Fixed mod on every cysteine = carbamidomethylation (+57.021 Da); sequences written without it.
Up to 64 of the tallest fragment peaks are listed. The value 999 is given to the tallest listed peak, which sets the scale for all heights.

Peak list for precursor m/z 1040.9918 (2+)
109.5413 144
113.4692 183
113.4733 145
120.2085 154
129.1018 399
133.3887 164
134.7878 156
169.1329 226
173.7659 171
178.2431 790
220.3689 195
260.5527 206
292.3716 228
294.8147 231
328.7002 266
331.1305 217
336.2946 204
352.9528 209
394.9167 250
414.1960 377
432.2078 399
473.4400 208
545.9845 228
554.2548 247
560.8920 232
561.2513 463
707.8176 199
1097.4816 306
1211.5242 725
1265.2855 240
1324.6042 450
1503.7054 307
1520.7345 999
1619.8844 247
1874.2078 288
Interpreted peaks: {"554.2548": "y4", "1097.4816": "y10", "1211.5242": "y11", "1324.6042": "y12", "1520.7345": "y14", "432.2078": "b4", "561.2513": "b5", "1503.7054": "y14-NH3", "414.1960": "b4-H2O"}
Interpretation: TSKDEPVINANGTAEEYSR
Match confidence: highly likely
Not ruled out: -
PTMs: none
Mass error: -0.9 ppm
Cleavages seen: 6 of 18
Measured neutral mass: 2079.969 Da
Residues whose order the peaks leave open: T1-D4, P6-V7, A10-E15, E16-R19

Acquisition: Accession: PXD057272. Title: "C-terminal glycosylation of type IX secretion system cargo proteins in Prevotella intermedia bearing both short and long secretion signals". Source species: Prevotella intermedia ATCC 25611 = DSM 20706. Sample conditions: strain: ATCC 25611; medium: brain-heart infusion and tryptic soy broth with hemin, vitamin K and cysteine; time: 24 h growth. Cleaved with trypsin. The instrument in this experiment was Orbitrap Fusion Lumos.